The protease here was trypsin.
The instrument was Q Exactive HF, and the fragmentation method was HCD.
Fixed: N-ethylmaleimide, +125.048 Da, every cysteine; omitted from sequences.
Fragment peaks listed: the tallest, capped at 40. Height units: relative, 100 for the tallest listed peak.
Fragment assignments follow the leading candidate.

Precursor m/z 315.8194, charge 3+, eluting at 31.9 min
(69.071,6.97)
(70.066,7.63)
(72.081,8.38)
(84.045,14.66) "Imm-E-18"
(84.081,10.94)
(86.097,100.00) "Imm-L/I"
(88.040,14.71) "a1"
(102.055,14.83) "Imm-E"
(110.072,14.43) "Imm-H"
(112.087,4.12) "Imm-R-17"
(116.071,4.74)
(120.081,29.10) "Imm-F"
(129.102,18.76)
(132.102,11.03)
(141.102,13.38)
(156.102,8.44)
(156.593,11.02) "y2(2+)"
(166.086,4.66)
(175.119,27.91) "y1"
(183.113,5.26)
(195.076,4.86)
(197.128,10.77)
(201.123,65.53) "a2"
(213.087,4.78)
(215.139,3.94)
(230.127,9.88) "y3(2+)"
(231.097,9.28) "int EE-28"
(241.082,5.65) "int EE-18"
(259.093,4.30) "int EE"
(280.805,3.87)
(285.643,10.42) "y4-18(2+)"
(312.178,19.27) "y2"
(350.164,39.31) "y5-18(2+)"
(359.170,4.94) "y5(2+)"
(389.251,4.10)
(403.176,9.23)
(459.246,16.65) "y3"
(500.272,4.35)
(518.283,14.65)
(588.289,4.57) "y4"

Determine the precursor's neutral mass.
From (m/z − 1.00728) × 3 we get 944.436 Da.

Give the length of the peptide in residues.
The peptide is 7 residues long.

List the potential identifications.
DIEEFHR
Confidence: 95%
Runners-up: -

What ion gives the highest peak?
The ion Imm-L/I gives the peak at m/z 86.097; it corresponds to the immonium ion of leucine or isoleucine.

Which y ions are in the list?
y1, y2, y3, y4 and y5.

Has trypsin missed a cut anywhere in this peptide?
Missed sites: 0.